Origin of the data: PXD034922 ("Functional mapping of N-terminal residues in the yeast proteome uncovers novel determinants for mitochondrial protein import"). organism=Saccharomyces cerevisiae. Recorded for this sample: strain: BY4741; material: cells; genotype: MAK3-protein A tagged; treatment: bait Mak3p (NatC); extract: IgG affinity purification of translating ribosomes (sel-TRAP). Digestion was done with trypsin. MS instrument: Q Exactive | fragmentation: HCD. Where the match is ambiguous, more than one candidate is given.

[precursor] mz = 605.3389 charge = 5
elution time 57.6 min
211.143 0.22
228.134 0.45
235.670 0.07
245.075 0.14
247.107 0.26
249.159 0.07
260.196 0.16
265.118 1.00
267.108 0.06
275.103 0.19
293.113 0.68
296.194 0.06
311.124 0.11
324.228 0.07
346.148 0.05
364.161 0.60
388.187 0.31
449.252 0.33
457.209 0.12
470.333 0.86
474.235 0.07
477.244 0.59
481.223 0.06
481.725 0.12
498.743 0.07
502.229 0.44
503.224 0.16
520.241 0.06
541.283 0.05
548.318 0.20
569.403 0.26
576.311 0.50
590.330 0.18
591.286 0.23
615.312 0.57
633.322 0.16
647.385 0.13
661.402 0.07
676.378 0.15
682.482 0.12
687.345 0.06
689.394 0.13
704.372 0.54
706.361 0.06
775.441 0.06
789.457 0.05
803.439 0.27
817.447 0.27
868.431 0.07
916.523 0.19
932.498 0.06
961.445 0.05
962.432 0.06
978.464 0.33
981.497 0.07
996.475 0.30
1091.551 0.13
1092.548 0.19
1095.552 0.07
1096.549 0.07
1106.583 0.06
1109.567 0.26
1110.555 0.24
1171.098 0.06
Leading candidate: LNDEEIKKPTDGKPVVVAYDELVPLIK, uncertain, 60%
Measured neutral mass: 3021.658 Da
Matched peaks:
211.143 0.22 ?
228.134 0.45 b2
235.670 0.07 y4^2+
245.075 0.14 ?
247.107 0.26 ?
249.159 0.07 ?
260.196 0.16 y2
265.118 1.00 ?
267.108 0.06 ?
275.103 0.19 ?
293.113 0.68 ?
296.194 0.06 internal PVV
311.124 0.11 ?
324.228 0.07 internal PLI
346.148 0.05 ?
364.161 0.60 ?
388.187 0.31 ?
449.252 0.33 ?
457.209 0.12 ?
470.333 0.86 y4
474.235 0.07 ?
477.244 0.59 b8-NH3^2+
481.223 0.06 ?
481.725 0.12 ?
498.743 0.07 ?
502.229 0.44 ?
503.224 0.16 ?
520.241 0.06 ?
541.283 0.05 ?
548.318 0.20 ?
569.403 0.26 y5
576.311 0.50 ?
590.330 0.18 ?
591.286 0.23 ?
615.312 0.57 ?
633.322 0.16 b11-H2O^2+
647.385 0.13 ?
661.402 0.07 ?
676.378 0.15 ?
682.482 0.12 y6
687.345 0.06 ?
689.394 0.13 ?
704.372 0.54 ?
706.361 0.06 ?
775.441 0.06 ?
789.457 0.05 ?
803.439 0.27 ?
817.447 0.27 ?
868.431 0.07 ?
916.523 0.19 ?
932.498 0.06 ?
961.445 0.05 ?
962.432 0.06 ?
978.464 0.33 ?
981.497 0.07 ?
996.475 0.30 ?
1091.551 0.13 ?
1092.548 0.19 ?
1095.552 0.07 ?
1096.549 0.07 ?
1106.583 0.06 b20^2+
1109.567 0.26 ?
1110.555 0.24 ?
1171.098 0.06 b21^2+